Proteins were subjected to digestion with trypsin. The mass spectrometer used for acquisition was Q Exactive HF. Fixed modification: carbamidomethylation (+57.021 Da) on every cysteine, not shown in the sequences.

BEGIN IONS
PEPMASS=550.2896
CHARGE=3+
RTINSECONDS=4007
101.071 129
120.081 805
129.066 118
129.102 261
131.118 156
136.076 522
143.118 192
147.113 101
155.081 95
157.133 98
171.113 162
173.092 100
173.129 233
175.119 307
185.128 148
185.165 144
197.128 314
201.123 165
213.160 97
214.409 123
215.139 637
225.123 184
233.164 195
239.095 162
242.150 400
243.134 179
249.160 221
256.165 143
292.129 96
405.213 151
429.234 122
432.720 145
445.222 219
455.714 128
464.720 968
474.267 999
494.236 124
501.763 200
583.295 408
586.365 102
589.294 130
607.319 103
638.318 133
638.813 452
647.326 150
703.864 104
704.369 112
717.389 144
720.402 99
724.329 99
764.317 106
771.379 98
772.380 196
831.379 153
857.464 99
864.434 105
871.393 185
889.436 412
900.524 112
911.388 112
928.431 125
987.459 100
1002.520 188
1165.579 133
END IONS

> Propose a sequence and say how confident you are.
1) EIIQYIGDKDPTTR (99%)

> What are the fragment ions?
- y4, 474.267
- a2, 215.139
- Imm-Y, 136.076
- y11-NH3^2, 638.813
- y8, 889.436
- y10^2, 583.295
- internal IQ, 242.150
- y1, 175.119
- y8^2, 445.222
- y9^2, 501.763
- internal IG-CO, 143.118
- y9, 1002.520
- b2-H2O, 225.123
- b2, 243.134
- internal IG, 171.113
- internal IQY, 405.213
- y11^2, 647.326
- y6, 717.389
- y11-H2O^2, 638.318
- y10, 1165.579
- y5, 589.294
- Imm-Q, 101.071
- y12^2 M+1, 704.369
- y12^2, 703.864
- internal QY, 292.129

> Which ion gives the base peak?
The signal at m/z 474.267 is annotated y4: the last 4 residues (PTTR), charge 1+.